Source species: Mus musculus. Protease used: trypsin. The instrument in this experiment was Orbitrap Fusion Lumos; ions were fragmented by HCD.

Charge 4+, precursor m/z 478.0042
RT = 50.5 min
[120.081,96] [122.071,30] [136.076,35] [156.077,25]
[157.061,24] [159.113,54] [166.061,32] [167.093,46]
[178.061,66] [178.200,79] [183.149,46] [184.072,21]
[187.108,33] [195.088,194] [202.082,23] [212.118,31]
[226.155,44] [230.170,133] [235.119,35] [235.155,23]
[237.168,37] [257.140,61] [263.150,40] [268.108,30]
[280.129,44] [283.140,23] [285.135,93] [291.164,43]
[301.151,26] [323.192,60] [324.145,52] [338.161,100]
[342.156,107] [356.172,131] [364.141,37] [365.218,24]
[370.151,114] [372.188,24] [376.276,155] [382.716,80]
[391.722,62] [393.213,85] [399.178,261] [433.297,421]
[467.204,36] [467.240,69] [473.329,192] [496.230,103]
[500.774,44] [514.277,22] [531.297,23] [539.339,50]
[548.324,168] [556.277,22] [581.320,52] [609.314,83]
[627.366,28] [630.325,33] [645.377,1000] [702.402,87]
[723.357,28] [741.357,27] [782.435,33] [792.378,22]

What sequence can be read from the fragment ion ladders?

For precursor m/z 478.0042 and charge 4+: neutral mass 1907.988 Da.

Series: y; read from: C-terminus; start: water plus a proton (19.018):
y1 376.276: +357.258 = K(+229.16)
y2 433.297: +57.021 = G
y3 548.324: +115.027 = D
y4 645.377: +97.053 = P
y5 782.435: +137.058 = H
From the final y ion to the whole peptide (MH+): 1126.56 = residues not identified by this step

b-ion series, N-terminus onward, starting at 1.007 (a proton):
b2 195.088: +194.081 = possibly G + H
b3 342.156: +147.068 = F
b4 399.178: +57.022 = G
b5 496.230: +97.052 = P
b6 609.314: +113.084 = L/I
b7 723.357: +114.043 = N

Given the precursor mass, the b ion at 723.357 and the y ion at 782.435 break bonds that are 404.21 apart: residues not identified by this step

Reading, N- to C-terminus: [194.081 Da]FGPLN[404.21 Da]HPDGK(+229.16) (unresolved stretches are given as masses). Leu and Ile weigh the same, so both are written L.

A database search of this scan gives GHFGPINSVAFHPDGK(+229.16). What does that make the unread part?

194.081 = GH (calculated 194.080)
404.21 = SVAF (calculated 404.206)
The peptide's calculated mass is 1907.985 Da.

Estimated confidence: almost certain, 99%
Fragment ions: y1 at 376.28, y2 at 433.30, y3 at 548.32, y4 at 645.38, y4^2 at 323.19, y5 at 782.44, y5^2 at 391.72, y7^2 at 500.77, b2 at 195.09, b3 at 342.16, b4 at 399.18, b5 at 496.23, b6 at 609.31, b7 at 723.36, y3-NH3 at 531.30, y4-H2O at 627.37, y5-H2O^2 at 382.72, b3-H2O at 324.15, b8-H2O at 792.38, a2 at 167.09, a6 at 581.32, internal SV-CO at 159.11, internal NS-H2O at 184.07, internal SV at 187.11, internal NS at 202.08, internal HP at 235.12, internal HF-CO at 257.14, internal NSV-H2O at 283.14, internal HF at 285.14, internal NSV at 301.15, internal AFH at 356.17, internal NSVA at 372.19, F immonium at 120.08, cleaved tag at 230.17